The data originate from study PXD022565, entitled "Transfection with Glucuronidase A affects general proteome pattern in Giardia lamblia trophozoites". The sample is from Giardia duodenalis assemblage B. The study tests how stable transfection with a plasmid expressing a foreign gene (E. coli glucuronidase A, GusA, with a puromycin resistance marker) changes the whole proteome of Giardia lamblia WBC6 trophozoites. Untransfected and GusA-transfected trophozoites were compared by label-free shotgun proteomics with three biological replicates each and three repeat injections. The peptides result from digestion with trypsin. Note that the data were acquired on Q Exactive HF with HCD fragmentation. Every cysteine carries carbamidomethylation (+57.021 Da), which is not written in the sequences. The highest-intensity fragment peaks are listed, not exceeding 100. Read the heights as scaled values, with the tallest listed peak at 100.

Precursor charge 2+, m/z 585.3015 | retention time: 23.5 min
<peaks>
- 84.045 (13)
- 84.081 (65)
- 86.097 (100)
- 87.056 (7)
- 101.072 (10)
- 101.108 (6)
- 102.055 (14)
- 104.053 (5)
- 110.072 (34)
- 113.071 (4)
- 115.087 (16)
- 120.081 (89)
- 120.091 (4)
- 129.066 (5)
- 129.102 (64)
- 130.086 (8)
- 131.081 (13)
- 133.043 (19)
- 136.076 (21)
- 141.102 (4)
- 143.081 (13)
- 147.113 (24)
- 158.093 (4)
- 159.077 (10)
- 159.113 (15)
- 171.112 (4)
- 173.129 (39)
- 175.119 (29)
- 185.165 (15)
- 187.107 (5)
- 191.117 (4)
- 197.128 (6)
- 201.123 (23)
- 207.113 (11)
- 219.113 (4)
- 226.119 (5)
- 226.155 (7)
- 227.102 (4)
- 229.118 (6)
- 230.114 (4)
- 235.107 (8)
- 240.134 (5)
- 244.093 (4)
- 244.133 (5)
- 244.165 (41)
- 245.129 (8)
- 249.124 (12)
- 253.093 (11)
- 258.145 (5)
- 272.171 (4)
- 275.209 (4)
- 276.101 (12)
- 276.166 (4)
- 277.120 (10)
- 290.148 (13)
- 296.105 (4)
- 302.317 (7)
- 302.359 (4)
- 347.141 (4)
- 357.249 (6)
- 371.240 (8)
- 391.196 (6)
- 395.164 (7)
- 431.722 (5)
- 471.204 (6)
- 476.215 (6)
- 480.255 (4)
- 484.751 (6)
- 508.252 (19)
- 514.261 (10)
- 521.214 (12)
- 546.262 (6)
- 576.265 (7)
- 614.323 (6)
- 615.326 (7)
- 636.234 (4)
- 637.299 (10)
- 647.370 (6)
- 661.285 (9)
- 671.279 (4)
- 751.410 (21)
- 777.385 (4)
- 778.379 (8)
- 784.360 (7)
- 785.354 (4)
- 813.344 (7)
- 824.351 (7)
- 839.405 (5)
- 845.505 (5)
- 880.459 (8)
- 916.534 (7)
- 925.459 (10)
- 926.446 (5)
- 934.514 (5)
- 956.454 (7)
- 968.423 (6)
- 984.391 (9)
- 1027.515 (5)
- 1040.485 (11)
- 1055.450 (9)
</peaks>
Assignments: 147.113 = y_1 | 244.165 = y_2 | 357.249 = y_3 | 751.410 = y_7 | 880.459 = y_8 | 1027.515 = y_9 | 514.261 = y_9++ | 143.081 = b_2 | 290.148 = b_3 | 476.215 = b_5 | 813.344 = b_8 | 926.446 = b_9 | 129.102 = y_1-H2O | 130.086 = y_1-NH3 | 226.155 = y_2-H2O | 431.722 = y_8-H2O++ | 115.087 = a_2 | 785.354 = a_8 | 395.164 = int GAEH | 84.045 = E-H2O immonium | 84.081 = K-NH3 immonium | 86.097 = L/I immonium | 101.108 = K immonium | 102.055 = E immonium | 110.072 = H immonium | 120.081 = F immonium
Suggested sequence: AAFEGAEHIPK
Estimated confidence: firm
Mods: none
Precursor error: +0.7 ppm
Cleavages seen: 7 of 10
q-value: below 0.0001
Measured neutral mass: 1168.588 Da